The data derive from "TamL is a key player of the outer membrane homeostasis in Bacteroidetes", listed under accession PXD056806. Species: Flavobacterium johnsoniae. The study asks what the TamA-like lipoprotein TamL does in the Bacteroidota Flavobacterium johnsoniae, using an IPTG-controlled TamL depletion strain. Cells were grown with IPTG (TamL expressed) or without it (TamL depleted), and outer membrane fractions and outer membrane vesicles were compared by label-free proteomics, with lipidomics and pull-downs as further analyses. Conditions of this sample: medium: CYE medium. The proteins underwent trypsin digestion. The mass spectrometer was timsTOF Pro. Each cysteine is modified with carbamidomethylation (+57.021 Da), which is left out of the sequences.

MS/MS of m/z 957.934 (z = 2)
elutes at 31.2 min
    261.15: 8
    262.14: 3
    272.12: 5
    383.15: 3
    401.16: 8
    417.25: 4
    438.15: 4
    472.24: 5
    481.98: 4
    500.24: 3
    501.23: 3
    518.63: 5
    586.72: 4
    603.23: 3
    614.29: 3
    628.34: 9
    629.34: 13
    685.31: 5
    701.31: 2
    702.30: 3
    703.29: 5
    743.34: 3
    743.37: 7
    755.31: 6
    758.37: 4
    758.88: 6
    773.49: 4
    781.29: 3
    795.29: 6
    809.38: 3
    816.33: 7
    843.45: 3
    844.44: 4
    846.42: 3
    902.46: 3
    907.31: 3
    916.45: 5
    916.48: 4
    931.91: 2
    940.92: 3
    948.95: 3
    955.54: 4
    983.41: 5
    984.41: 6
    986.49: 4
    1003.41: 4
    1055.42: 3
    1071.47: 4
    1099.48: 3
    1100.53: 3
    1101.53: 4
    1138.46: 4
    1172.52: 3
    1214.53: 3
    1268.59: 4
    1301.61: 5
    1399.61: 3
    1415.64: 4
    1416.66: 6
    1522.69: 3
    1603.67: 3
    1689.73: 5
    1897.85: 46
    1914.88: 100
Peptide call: DGLDVNSNNAATN[Deamidated]PNGVNK
Assignment confidence: 0.65
Alternative assignments: DGLDVNSNNAATNPN[Deamidated]GVNK (prob. 0.25)
Taxon: Flavobacterium johnsoniae | Measured neutral mass: 1913.853 Da
Marked peaks (top candidate):
y2	261.15
b4-H2O	383.15
b4	401.16
y4	417.25
b5	500.24
b6	614.29
y6	628.34
b7	701.31
y7	743.37
parent-H2O++	948.95
b10-NH3	983.41
b10-NH3 isotope	984.41
y10	986.49
b11	1071.47
y11	1100.53
y11 isotope	1101.53
b12	1172.52
y13	1301.61
y14	1415.64
y14 isotope	1416.66
parent	1914.88